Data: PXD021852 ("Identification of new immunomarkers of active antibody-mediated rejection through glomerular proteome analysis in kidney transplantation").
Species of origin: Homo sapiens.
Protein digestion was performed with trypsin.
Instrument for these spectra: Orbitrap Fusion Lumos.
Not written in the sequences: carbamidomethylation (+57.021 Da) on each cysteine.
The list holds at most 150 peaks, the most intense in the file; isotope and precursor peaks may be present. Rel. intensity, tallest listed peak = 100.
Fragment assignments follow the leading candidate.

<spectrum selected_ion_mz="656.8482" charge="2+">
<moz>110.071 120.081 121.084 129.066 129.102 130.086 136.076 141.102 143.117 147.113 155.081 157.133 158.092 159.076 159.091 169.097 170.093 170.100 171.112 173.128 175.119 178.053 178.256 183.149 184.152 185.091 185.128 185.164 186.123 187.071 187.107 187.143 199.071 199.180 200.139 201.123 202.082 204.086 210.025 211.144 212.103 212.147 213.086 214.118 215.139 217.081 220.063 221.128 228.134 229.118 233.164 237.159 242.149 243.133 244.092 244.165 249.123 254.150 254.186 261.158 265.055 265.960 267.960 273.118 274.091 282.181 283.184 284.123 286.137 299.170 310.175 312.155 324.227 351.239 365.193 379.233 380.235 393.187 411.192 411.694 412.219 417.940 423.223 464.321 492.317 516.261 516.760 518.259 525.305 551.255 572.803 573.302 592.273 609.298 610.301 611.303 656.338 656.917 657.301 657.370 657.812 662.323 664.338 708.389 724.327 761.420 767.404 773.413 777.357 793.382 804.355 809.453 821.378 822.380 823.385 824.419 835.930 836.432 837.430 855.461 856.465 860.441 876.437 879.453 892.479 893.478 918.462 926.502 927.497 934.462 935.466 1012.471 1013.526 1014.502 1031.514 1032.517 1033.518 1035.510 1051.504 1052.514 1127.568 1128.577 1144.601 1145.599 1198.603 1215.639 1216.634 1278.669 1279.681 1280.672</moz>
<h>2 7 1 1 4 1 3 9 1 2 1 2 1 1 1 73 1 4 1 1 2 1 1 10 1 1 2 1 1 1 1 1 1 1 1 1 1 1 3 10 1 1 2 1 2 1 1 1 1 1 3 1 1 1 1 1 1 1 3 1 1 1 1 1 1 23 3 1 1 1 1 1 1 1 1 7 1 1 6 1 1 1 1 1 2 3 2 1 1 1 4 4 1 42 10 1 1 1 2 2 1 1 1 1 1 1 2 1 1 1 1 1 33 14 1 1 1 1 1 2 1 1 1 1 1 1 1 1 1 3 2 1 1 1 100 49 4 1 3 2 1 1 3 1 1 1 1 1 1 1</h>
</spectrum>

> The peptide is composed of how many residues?
Residues: 12.

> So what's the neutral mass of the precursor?
First m/z − 1.00728, then × 2: 1311.682 Da.

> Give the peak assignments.
imm(Y) at 136.076, a2 at 141.102, AI-28 internal at 157.133, y1-17 at 158.092, b2 at 169.097, b2 M+1 at 170.100, y1 at 175.119, IP-28 internal at 183.149, IP-28 internal M+1 at 184.152, PD-28 internal at 185.091, AI internal at 185.128, IP internal at 211.144, IP internal M+1 at 212.147, PD internal at 213.086, a3 at 254.186, b3 at 282.181, b3 M+1 at 283.184, IPI internal at 324.227, a4 at 351.239, b4 at 379.233, b4 M+1 at 380.235, y7^2 at 411.192, y7^2 M+1 at 411.694, PIPD internal at 423.223, a5 at 464.321, b5 at 492.317, y9^2 at 516.261, y9^2 M+1 at 516.760, y10^2 at 572.803, y10^2 M+1 at 573.302, y5-17 at 592.273, y5 at 609.298, y5 M+1 at 610.301, y5 M+2 at 611.303, y6 at 724.327, y7-17 at 804.355, y7 at 821.378, y7 M+1 at 822.380, y7 M+2 at 823.385, y8 at 934.462, y8 M+1 at 935.466, y9 at 1031.514, y9 M+1 at 1032.517, y9 M+2 at 1033.518, y10-17 at 1127.568, y10-17 M+1 at 1128.577, y10 at 1144.601, y10 M+1 at 1145.599, y11-17 at 1198.603, y11 at 1215.639, y11 M+1 at 1216.634

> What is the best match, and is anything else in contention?
PAIPIPDPYSSR [99%]

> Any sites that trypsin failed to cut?
Missed cleavages: none.

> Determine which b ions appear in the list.
b2, b3, b4 and b5.